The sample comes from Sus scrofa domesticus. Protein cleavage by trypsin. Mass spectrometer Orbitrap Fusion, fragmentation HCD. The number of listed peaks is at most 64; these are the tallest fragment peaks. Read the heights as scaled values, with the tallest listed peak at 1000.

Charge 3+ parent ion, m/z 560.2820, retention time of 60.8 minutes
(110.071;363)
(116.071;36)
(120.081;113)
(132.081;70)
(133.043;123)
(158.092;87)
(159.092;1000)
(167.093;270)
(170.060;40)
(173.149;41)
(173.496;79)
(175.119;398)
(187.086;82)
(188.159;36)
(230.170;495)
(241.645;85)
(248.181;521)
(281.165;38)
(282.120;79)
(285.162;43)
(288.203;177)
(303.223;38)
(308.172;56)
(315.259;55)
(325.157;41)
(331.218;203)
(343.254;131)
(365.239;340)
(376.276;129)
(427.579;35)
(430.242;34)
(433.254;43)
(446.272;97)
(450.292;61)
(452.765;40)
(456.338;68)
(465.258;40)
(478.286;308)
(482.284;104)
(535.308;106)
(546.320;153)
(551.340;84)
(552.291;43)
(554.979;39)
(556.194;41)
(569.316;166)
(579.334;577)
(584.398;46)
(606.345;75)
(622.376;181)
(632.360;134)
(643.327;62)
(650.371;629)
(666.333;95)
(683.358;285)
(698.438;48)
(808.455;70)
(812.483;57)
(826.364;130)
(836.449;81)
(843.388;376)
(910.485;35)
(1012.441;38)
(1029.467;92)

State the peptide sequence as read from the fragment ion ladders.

Since the precursor at m/z 560.2820 has charge 3+, its neutral mass is 1677.824 Da.

Here is the y series, read from the C-terminus and starting from water plus a proton (19.018):
y1 175.119: +156.101 = R
y2 288.203: +113.084 = L/I
y3 482.284: +194.081 = H(+57.02)
y4 569.316: +87.032 = S
y5 683.358: +114.042 = N
y6 843.388: +160.030 = C(+57.02)
y7 1029.467: +186.079 = W
Between the last y ion and the whole peptide (MH+): 649.36 = an unassigned stretch

b series, read from the N-terminus, beginning at a proton (1.007):
b1 331.218: +330.211 = T with the terminal +229.16
b2 478.286: +147.068 = F
b3 579.334: +101.048 = T
b4 650.371: +71.037 = A
b5 836.449: +186.078 = W

It matches (+229.16)-TFTAWC(+57.02)NSH(+57.02)LR, which is 1677.825 Da by calculation. Note that the steps do not separate L from I.

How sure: good
Fragment assignments:
  175.119 y1
  288.203 y2
  482.284 y3
  241.645 y3^2
  569.316 y4
  285.162 y4^2
  683.358 y5
  843.388 y6
  1029.467 y7
  331.218 b1
  478.286 b2
  579.334 b3
  650.371 b4
  836.449 b5
  158.092 y1-NH3
  465.258 y3-NH3
  552.291 y4-NH3
  666.333 y5-NH3
  826.364 y6-NH3
  1012.441 y7-NH3
  632.360 b4-H2O
  303.223 a1
  450.292 a2
  551.340 a3
  622.376 a4
  808.455 a5
  282.120 internal SH(+57.02)
  308.172 internal H(+57.02)L
  556.194 internal C(+57.02)NSH(+57.02)
  110.071 imm H
  120.081 imm F
  133.043 imm C(cam)
  159.092 imm W
  230.170 cleaved tag